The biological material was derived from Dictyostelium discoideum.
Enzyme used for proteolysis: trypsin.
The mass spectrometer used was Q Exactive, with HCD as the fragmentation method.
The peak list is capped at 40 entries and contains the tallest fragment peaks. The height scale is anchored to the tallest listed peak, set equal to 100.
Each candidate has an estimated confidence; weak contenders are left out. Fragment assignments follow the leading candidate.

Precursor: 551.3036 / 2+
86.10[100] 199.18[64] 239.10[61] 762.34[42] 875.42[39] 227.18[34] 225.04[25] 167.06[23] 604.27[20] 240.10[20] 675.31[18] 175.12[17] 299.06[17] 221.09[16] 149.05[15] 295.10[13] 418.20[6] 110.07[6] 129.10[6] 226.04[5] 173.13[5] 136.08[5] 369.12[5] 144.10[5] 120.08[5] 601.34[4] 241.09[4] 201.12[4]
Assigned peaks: 86.10 -> imm(L/I), 199.18 -> a2, 762.34 -> y8, 875.42 -> y9, 227.18 -> b2, 604.27 -> y6, 675.31 -> y7, 175.12 -> y1, 418.20 -> y4, 173.13 -> internal-LS-CO, 201.12 -> internal-LS
Sequences that fit:
* LLLSAGEAGDR, firm, 99%
Mods: none
Calculated monoisotopic mass: 1100.5826 Da
Precursor mass error: +9.1 ppm
Share of listed intensity explained: 60%
Backbone bonds with an ion: 6 of 10
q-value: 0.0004
Source protein: Proteasome subunit beta type-2 (psmB2, Q55DY7)
Location: 43-53
Organism: Dictyostelium discoideum
Measured neutral mass: 1100.593 Da